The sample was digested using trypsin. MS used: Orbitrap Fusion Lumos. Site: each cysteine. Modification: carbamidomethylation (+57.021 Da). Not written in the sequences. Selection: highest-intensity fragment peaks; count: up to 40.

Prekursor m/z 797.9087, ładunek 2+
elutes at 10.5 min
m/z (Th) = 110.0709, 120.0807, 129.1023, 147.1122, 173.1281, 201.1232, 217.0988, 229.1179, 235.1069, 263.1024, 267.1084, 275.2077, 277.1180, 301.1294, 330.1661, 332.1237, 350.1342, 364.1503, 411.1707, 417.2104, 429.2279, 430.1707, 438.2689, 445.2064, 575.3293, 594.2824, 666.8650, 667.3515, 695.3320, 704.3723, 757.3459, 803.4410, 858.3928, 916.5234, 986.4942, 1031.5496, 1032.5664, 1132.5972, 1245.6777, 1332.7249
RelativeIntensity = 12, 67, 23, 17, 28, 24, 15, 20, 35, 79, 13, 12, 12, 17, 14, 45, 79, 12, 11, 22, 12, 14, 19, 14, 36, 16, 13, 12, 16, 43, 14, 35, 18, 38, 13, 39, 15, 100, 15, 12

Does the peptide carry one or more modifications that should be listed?
No, none.

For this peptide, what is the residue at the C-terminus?
The residue is lysine (K).

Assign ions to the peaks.
y1 at 147.1122; y2 at 275.2077; y3 at 438.2689; y4 at 575.3293; y5 at 704.3723; y6 at 803.4410; y7 at 916.5234; y8 at 1031.5496; y9 at 1132.5972; y10 at 1245.6777; y11 at 1332.7249; y11^2 at 666.8650; b2 at 263.1024; b3 at 350.1342; y1-18 at 129.1023; b3-18 at 332.1237; b4-18 at 445.2064; a2 at 235.1069; int. SL-28 at 173.1281; int. SL at 201.1232; int. DL at 229.1179; int. EH at 267.1084; int. HY at 301.1294; int. LTD at 330.1661; int. EHY at 430.1707; imm H at 110.0709; imm F at 120.0807

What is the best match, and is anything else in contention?
FDSLTDLVEHYKK (99%)

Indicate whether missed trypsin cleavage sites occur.
Yes, 1: after K12.

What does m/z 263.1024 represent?
The ion observed at m/z 263.1024 is b2. It represents the first 2 residues (FD), charge 1+.

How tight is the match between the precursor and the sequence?
Calculated m/z 797.9092 implies an error of -0.6 ppm.

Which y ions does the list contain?
y1, y2, y3, y4, y5, y6, y7, y8, y9, y10 and y11.